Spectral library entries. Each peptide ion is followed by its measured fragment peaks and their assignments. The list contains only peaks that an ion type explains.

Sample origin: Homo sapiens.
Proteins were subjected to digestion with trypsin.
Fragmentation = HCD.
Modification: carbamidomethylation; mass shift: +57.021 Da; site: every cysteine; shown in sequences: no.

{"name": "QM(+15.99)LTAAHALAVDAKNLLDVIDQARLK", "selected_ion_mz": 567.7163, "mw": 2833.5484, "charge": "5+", "mz": [101.072,104.053,110.072,129.102,147.113,157.134,185.129,185.164,200.140,201.124,213.160,215.139,229.118,259.075,276.101,299.688,365.715,372.160,376.182,411.699,422.256,468.241,471.791,473.208,487.336,503.761,529.303,532.986,564.117,564.316,564.515,564.711,585.846,610.810,614.302,615.395,642.389,665.725,666.056,689.399,699.409,730.421,816.130,843.506,856.487,1057.596], "intensity": [0.22,0.36,0.46,1.00,0.12,0.51,0.40,0.33,0.22,0.15,0.18,0.24,0.12,0.61,0.14,0.14,0.18,0.11,0.21,0.28,0.17,0.19,0.19,0.12,0.23,0.28,0.23,0.86,0.45,0.82,0.68,0.13,0.39,0.41,0.16,0.36,0.25,0.11,0.18,0.16,0.74,0.92,0.15,0.34,0.12,0.14], "ann": ["a1","imm. M","imm. H","y1-H2O","y1","AL-CO internal","AL internal","VI-CO internal","y3-NH3^2","LD-CO internal","VI internal","LT internal","LD internal","b2-NH3","b2","y5-NH3^2","y6^2","b3-NH3","b7-H2O^2","b8-H2O^2","y7^2","b9-H2O^2","y8^2","b4-NH3","y4","b10-H2O^2","y9^2","y14^3","p-H2O^5","p-NH3^5","p-NH3^5 M+1","p-NH3^5 M+2","y10^2","b12-H2O^2","b6-H2O","y5","y11^2","y18^3","y18^3 M+1","y19^3","y12^2","y6","y23^3","y7","y15^2","y9"]}
Confidence: confident, 99%